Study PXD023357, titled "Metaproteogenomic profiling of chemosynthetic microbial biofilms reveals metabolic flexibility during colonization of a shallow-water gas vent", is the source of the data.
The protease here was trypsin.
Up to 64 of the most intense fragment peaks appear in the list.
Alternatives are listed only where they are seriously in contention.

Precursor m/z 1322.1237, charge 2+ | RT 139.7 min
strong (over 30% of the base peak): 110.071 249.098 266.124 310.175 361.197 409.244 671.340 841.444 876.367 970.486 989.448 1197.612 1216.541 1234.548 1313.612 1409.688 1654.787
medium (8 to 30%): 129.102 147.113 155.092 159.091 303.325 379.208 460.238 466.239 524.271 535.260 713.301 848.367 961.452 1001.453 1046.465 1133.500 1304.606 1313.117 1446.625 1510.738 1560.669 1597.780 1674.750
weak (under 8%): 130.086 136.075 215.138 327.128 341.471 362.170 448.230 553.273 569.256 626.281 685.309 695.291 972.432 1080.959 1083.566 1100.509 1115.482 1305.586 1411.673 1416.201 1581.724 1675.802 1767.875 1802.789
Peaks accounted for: -
Putative IDs: no reliable match
Precursor neutral mass: 2642.233 Da